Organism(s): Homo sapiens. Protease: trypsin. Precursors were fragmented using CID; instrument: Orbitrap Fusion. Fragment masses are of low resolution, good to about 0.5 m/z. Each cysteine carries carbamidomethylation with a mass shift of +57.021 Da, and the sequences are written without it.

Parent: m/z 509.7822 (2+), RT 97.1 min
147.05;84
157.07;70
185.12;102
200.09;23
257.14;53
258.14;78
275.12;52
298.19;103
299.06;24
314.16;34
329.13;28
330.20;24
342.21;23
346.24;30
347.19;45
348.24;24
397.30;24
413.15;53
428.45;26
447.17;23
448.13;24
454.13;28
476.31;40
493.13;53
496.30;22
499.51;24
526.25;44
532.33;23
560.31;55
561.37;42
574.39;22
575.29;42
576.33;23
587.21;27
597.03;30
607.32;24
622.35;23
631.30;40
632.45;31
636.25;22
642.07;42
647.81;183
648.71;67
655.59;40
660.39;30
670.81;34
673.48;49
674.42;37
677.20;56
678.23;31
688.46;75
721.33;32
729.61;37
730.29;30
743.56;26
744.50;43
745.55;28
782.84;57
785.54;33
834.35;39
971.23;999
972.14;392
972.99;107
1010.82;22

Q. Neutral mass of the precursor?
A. 1017.550 Da; that is (m/z − 1.00728) times 2.

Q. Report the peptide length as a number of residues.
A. 9 amino acid residues.

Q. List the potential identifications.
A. AIIVEFAQQ 0.99

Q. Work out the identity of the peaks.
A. 147.05 = y1, 157.07 = a2, 185.12 = b2, 257.14 = y2-H2O, 258.14 = y2-NH3, 275.12 = y2, 298.19 = b3, 329.13 = y3-NH3, 346.24 = y3, 397.30 = b4, 493.13 = y4, 526.25 = b5, 622.35 = y5, 673.48 = b6, 721.33 = y6, 744.50 = b7, 834.35 = y7

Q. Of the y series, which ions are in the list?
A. y1, y2, y3, y4, y5, y6 and y7.

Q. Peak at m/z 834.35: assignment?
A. Ion: y7. m/z: 834.35. Corresponds to the last 7 residues (IVEFAQQ), charge 1+.

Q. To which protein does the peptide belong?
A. Eukaryotic translation initiation factor 5B (EIF5B, O60841), residues 793 to 801.